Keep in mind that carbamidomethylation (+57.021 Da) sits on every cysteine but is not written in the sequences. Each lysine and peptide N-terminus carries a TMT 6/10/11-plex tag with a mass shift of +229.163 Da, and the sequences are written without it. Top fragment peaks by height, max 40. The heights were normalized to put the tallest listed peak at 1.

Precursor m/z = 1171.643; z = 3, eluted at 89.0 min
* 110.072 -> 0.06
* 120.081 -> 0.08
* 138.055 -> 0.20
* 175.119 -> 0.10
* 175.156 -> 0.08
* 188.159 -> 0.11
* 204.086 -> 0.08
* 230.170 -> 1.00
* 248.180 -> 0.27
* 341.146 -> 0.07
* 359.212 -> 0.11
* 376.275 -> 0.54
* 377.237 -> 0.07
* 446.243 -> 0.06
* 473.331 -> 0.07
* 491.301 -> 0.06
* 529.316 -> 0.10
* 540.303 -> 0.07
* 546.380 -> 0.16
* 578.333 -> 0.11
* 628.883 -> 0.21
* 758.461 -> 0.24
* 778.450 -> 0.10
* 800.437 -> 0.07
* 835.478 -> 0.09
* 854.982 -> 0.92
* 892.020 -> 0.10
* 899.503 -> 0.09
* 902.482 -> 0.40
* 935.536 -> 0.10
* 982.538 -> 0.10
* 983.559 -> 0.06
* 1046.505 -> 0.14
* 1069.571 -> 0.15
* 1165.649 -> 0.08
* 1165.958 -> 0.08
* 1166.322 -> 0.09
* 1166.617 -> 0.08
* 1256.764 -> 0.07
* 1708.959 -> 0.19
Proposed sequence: ESGPSLVKPSQTLSLTCTVSGFSLSDK (99%)
Chemical formula: C145[13C]12H261N34[15N]3O50S; Share of listed intensity explained: 47%; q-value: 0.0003; Measured neutral mass: 3511.907 Da; Stretches of unproven order: G3-L6, P9-T12, L15-V19, G21-F22, S23-L24
Fragment annotation:
- y1+, 376.275
- y2+, 491.301
- y3+, 578.333
- y5+, 778.450
- y7+, 982.538
- y8+, 1069.571
- b1+, 359.212
- b2+, 446.243
- b6+, 800.437
- b7+, 899.503
- b8+, 1256.764
- b8++, 628.883
- b12++, 835.478
- b13++, 892.020
- b14++, 935.536
- b15-NH3++, 983.559
- prec-NH3+++, 1165.958
- Imm-F, 120.081
- cleaved tag, 230.170

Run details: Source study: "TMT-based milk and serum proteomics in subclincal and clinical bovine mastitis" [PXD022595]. The sample is from Bos taurus. Protein digestion was performed with trypsin. For these measurements the instrument was Q Exactive.